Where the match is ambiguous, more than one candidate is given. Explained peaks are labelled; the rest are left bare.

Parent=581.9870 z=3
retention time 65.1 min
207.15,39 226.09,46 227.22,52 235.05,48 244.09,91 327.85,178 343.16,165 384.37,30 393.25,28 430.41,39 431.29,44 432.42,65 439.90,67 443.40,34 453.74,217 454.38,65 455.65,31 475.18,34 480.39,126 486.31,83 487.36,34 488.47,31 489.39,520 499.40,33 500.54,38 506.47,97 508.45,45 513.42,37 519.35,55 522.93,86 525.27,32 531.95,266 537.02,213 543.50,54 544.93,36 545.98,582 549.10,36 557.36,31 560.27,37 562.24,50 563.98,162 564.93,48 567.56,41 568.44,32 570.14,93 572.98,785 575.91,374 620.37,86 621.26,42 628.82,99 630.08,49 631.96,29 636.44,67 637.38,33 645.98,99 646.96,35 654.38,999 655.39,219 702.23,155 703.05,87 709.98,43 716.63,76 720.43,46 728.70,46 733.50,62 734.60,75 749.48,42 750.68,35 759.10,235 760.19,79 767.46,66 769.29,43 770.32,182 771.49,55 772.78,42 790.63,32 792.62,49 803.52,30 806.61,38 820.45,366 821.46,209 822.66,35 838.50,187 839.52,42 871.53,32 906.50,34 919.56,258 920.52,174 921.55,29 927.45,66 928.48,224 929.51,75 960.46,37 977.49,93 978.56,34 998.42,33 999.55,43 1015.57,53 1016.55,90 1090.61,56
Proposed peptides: unassigned
Precursor neutral mass: 1742.939 Da

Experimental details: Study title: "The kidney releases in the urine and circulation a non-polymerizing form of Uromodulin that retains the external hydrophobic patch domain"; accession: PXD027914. Taxonomy: Homo sapiens. The sample: method: Orbitrap Fusion Lumos, trypsin digest, CID. Proteins were proteolysed with trypsin. Fragmentation by CID. Fragment tolerance: 0.5 m/z.